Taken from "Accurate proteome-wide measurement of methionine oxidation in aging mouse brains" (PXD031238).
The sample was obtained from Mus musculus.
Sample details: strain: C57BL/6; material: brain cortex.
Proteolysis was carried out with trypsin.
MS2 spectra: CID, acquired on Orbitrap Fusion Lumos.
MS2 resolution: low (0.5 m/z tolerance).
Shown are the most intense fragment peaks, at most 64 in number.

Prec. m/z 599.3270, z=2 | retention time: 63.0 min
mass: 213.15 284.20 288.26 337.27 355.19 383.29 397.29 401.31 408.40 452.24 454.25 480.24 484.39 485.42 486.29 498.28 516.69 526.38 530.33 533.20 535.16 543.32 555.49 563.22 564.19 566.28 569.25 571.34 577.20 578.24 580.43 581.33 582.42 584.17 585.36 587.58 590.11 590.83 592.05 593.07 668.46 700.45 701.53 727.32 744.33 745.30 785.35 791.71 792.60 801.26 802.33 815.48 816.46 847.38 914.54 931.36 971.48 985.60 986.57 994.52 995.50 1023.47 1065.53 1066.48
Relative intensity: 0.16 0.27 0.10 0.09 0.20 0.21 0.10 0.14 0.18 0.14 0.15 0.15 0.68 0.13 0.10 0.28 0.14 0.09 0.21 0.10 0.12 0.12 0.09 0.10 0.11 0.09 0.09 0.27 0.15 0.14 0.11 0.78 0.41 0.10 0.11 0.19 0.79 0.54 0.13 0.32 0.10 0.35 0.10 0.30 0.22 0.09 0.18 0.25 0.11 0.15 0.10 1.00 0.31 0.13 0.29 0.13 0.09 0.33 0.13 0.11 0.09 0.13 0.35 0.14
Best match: PDAVDVAELLR
Conf.: high
Mods: none | Elemental formula: C52H88N14O18 | Precursor error: -0.5 ppm | Bond coverage: 8 of 10 | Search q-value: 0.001 | Source protein: Malonyl-CoA-acyl carrier protein transacylase, mitochondrial (Mcat, Q8R3F5) | Location: 28-38 | Taxon: Mus musculus | Neutral mass: 1196.639 Da | Specificity: one end was not made by the enzyme | Order taken from the database: P1-D2, V6-A7
Explained peaks: b2 at 213.15 | b3 at 284.20 | y2 at 288.26 | a4 at 355.19 | b4 or y3-18 at 383.29 | y3 at 401.31 | y7^2 at 408.40 | b5-18 at 480.24 | b5 at 498.28 | y4 at 530.33 | prec-18^2 at 590.11 | b7 at 668.46 | y6 at 700.45 | y6 iso1 at 701.53 | y7 at 815.48 | y7 iso1 at 816.46 | y8 at 914.54 | y9 at 985.60 | y9 iso1 at 986.57 | b10 at 1023.47